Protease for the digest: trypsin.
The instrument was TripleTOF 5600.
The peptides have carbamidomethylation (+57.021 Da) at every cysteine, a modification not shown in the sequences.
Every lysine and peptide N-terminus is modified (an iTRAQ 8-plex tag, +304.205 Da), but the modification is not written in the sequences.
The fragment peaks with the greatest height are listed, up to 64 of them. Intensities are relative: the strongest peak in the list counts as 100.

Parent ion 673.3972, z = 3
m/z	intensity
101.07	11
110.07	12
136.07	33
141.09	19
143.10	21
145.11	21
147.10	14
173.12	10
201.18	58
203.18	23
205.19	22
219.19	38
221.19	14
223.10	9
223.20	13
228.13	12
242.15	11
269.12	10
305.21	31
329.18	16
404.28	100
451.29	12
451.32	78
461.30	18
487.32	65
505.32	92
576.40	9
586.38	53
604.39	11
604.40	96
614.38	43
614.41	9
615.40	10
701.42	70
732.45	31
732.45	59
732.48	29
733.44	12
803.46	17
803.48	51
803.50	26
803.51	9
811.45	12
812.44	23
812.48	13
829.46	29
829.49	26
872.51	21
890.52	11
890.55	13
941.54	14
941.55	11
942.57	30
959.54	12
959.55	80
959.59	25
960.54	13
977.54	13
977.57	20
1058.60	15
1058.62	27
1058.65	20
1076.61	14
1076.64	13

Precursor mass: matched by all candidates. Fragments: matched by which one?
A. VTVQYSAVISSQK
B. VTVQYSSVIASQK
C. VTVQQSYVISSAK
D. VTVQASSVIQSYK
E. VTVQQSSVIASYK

Choice D, VTVQASSVIQSYK.

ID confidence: near certain
Identified fragments: 451.32 y1, 614.38 y2, 701.42 y3, 829.46 y4, 942.57 y5, 404.28 b1, 505.32 b2, 604.40 b3, 732.45 b4, 803.50 b5, 890.52 b6, 977.57 b7, 1076.61 b8, 811.45 y4-H2O, 812.44 y4-NH3, 487.32 b2-H2O, 586.38 b3-H2O, 872.51 b6-H2O, 959.54 b7-H2O, 960.54 b7-NH3, 1058.62 b8-H2O, 576.40 a3, 242.15 int. IQ, 329.18 int. TVQ